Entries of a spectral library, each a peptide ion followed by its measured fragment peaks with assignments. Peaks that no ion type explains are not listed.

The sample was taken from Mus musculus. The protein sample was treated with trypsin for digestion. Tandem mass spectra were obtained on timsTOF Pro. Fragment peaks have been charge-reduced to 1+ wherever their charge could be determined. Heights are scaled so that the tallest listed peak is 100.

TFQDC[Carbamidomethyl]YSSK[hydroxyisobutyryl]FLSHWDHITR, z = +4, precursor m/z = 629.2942
221.1285 / 2 a2
674.9919 / 1 y15^3
815.3066 / 2 b6
1051.5103 / 3 y8
1311.6656 / 8 y10
1525.7898 / 1 y11
1612.8213 / 7 y12
1699.8595 / 8 y13
1862.9395 / 1 y14
2022.9489 / 2 y15
2137.9856 / 11 y16
2249.0215 / 22 y17-17
2266.0454 / 39 y17
2514.1580 / 100 prec
Confidence: good, 90%

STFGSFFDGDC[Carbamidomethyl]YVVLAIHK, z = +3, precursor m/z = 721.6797
284.1705 / 6 y2
462.1967 / 5 b5-18
468.2937 / 9 y4
581.3824 / 20 y5
680.4466 / 24 y6
779.5162 / 16 y7
842.4166 / 13 y14^2
1274.6469 / 12 y11
1389.6851 / 15 y12
1536.7509 / 32 y13
1770.8508 / 27 y15
1827.8704 / 73 y16
1956.9282 / 13 y17-18
1974.9462 / 100 y17
Confidence: firm, 99%